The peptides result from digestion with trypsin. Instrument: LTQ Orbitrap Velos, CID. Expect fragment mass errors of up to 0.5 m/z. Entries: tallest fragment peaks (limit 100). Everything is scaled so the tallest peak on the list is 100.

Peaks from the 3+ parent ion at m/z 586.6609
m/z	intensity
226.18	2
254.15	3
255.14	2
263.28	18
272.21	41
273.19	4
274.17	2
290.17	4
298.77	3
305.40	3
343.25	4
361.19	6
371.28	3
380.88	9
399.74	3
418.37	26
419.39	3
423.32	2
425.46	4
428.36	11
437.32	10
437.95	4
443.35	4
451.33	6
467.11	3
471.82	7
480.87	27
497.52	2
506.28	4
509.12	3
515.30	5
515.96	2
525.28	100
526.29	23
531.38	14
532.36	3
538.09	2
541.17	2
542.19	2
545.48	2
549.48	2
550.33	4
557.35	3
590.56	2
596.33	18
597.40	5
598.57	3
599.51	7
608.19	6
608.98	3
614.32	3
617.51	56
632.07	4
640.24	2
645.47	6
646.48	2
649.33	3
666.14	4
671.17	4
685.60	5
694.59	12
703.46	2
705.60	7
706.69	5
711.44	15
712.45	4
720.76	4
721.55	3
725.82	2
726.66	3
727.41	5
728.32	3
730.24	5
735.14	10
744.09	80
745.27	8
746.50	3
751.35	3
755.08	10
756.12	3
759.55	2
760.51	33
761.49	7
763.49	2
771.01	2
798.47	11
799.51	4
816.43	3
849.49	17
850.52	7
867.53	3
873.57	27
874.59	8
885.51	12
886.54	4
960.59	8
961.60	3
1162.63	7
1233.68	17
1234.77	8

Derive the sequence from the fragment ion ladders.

A precursor at m/z 586.6609 with charge 3+ means a neutral mass of 1756.961 Da.

y series | from C-terminus | start H2O + H+ (19.018):
y2 272.21: +253.19 = a gap, perhaps P + R
y3 371.28: +99.07 = V
y4 428.36: +57.08 = G
y5 525.28: +96.92 = P
y6 596.33: +71.05 = A
y7 711.44: +115.11 = D
y8 798.47: +87.03 = S
y9 885.51: +87.04 = S
Last y ion to whole peptide (MH+): 872.46 = a gap (residues unknown)

b series (read from the N-terminus; start 1.007, a proton):
b1 418.37: +417.36 = L/I with the terminal +304.21
b2 531.38: +113.01 = L/I
b3 645.47: +114.09 = N
b4 760.51: +115.04 = D
b5 873.57: +113.06 = L/I
b6 960.59: +87.02 = S
b8 1162.63: +202.04 = a gap, perhaps A + M, or D + S, or T + T
b9 1233.68: +71.05 = A

What the steps support is [+304.2054]-LLNDLSSDAPGV[253.19 Da]; they leave the rest open. Each L may be isoleucine.

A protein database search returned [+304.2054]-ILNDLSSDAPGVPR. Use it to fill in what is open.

253.19: PR, 253.154 by calculation
The whole peptide comes to 1756.963 Da, against 1756.961 measured.

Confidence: high
Peak labels:
y5++	263.28
y2+	272.21
y3+	371.28
b4++	380.88
y8++	399.74
b1+	418.37
b1+ isotope	419.39
y4+	428.36
b5++	437.32
y9++	443.35
b6++	480.87
y5+	525.28
y5+ isotope	526.29
b2+	531.38
b2+ isotope	532.36
y11++	557.35
y6+	596.33
y6+ isotope	597.40
y12++	614.32
a3+ or b9++	617.51
b3+	645.47
b3+ isotope	646.48
b11++	694.59
y7+	711.44
y7+ isotope	712.45
b12-H2O++	735.14
b12++	744.09
b4+	760.51
b4+ isotope	761.49
y8+	798.47
y8+ isotope	799.51
b5+	873.57
b5+ isotope	874.59
y9+	885.51
y9+ isotope	886.54
b6+	960.59
b6+ isotope	961.60
b8+	1162.63
b9+	1233.68
b9+ isotope	1234.77